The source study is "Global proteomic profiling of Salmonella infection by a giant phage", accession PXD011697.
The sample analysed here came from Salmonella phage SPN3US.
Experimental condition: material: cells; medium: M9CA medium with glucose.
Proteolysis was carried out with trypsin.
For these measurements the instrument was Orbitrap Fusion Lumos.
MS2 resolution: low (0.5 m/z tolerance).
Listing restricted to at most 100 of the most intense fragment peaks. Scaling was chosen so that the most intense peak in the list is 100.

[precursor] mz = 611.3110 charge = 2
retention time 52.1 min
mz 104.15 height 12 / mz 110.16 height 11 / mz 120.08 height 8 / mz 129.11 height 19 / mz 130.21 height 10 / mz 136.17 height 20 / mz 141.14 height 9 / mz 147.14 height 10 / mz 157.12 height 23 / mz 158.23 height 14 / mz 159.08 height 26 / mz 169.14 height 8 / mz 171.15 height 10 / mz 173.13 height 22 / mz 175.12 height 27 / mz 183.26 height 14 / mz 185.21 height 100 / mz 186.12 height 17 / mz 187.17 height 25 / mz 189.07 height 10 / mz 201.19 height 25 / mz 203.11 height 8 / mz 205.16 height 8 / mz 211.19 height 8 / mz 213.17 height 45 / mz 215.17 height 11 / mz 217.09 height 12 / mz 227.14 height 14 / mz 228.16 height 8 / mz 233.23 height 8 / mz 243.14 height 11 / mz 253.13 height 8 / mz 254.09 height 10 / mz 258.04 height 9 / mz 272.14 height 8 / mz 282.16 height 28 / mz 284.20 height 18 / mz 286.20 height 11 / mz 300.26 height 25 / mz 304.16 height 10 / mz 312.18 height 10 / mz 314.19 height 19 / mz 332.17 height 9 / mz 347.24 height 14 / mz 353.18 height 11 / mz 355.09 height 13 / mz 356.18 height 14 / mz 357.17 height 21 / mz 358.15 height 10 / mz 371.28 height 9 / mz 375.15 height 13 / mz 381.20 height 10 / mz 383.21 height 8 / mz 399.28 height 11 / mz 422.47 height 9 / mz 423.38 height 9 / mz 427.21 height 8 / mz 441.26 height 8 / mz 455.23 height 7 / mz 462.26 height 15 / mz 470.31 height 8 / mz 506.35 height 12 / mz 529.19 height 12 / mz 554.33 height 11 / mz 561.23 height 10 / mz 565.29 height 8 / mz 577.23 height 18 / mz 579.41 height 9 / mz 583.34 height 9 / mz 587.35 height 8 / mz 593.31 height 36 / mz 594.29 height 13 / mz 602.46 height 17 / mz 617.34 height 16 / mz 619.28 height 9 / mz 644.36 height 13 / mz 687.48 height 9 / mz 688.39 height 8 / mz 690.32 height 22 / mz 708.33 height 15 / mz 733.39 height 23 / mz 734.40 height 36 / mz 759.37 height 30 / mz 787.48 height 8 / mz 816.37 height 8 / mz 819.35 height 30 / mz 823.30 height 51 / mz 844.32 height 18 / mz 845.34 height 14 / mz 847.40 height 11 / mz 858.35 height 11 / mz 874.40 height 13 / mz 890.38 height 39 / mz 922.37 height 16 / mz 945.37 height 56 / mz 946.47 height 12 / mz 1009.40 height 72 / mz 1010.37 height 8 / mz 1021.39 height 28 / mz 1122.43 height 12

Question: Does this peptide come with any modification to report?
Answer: Yes. To report: oxidation on M10.

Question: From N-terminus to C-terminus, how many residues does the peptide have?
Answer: A total of 11 residues.

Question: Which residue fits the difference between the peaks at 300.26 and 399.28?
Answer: gap=99.02; residue=valine (V); residue mass=99.07

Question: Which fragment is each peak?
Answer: 157.12 y1-H2O | 175.12 y1 | 185.21 a2 | 213.17 b2 | 272.14 a3 | 282.16 b3-H2O | 300.26 b3 | 304.16 y2-H2O | 371.28 a4 | 381.20 b4-H2O | 399.28 b4 | 506.35 y4 | 593.31 y5 | 594.29 y5 iso1 | 602.46 prec-H2O++ | 690.32 y6-H2O | 708.33 y6 | 787.48 b8 | 823.30 y7 | 922.37 y8 | 1009.40 y9 | 1010.37 y9 iso1 | 1122.43 y10

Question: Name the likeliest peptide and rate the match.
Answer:
1. VLSVDDSALM(ox)R, firm, 99%